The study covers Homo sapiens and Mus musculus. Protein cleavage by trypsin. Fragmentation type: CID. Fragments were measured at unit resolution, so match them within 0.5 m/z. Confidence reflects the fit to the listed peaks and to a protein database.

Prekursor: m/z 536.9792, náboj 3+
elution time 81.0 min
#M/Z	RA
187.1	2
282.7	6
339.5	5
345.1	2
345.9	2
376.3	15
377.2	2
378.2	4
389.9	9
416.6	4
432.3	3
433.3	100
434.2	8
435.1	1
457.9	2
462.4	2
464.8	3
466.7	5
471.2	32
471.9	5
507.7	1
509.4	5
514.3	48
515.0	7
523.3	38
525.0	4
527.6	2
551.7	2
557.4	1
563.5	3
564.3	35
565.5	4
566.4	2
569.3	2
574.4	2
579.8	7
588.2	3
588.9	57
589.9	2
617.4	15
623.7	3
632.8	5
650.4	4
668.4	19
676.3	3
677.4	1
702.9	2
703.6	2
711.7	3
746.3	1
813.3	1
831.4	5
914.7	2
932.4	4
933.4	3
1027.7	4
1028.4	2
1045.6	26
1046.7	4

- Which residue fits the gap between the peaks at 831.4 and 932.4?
  Gap 101.0: threonine (T), residue mass 101.0.

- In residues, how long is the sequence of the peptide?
  It contains 13 residues.

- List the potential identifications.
  VSASPLLYTLMGK(+229.16) (99%)

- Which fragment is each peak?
  b2 187.1
y3^2 282.7
y1 376.3
y1 M+1 377.2
y5^2 389.9
y2 433.3
y2 M+1 434.2
b9^2 466.7
y6^2 471.2
b10-H2O^2 514.3
b10^2 523.3
y3 564.3
y3 M+1 565.5
b11-H2O^2 579.8
b11^2 588.9
b12^2 617.4
y9^2 632.8
b7-H2O 650.4
b7 668.4
y10^2 676.3
b8 831.4
b9 932.4
b9 M+1 933.4
b10 1045.6
b10 M+1 1046.7